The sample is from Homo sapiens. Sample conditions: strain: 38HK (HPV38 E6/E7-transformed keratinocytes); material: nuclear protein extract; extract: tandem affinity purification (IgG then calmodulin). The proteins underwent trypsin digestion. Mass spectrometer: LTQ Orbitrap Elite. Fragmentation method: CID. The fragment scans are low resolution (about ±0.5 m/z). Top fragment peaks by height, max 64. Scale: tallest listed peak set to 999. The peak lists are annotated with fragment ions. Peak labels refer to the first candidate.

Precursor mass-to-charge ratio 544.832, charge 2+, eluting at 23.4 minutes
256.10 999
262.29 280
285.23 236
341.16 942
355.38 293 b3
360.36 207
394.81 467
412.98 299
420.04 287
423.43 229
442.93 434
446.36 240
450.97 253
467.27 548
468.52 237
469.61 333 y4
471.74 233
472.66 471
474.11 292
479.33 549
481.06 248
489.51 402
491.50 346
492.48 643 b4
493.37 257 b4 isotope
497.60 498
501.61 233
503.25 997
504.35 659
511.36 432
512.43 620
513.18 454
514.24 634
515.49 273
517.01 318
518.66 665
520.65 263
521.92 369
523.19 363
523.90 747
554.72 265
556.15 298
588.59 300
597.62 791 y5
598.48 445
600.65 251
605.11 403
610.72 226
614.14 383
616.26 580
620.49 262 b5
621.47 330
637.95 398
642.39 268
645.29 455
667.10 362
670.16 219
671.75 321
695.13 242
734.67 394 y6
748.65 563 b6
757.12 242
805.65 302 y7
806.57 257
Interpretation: [Carbamidomethyl]-LLAHQKPPK
Confidence: favoured
Neutral mass: 1087.649 Da